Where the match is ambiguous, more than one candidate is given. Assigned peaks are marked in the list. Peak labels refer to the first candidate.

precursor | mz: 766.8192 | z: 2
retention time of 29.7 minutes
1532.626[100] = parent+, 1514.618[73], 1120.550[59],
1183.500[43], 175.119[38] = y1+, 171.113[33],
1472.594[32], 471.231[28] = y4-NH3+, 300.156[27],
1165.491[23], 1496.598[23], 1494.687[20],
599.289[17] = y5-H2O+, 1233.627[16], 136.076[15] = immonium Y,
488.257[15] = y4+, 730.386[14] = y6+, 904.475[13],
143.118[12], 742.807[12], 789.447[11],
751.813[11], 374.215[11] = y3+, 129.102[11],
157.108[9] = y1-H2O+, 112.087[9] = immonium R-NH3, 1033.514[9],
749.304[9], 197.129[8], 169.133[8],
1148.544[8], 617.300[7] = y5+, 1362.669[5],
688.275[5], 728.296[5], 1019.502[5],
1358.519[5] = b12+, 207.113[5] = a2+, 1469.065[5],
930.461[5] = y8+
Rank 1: YADSQAELENAQR, carrying a calcium ion in place of two protons (+37.947 Da) at an undetermined site - good
Observed mass: 1531.624 Da

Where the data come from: Origin (species): Schistosoma mansoni. Recorded for this sample: material: esophageal fragment; time: adult, 45 days after mouse infection. The peptides come from proteins digested with trypsin.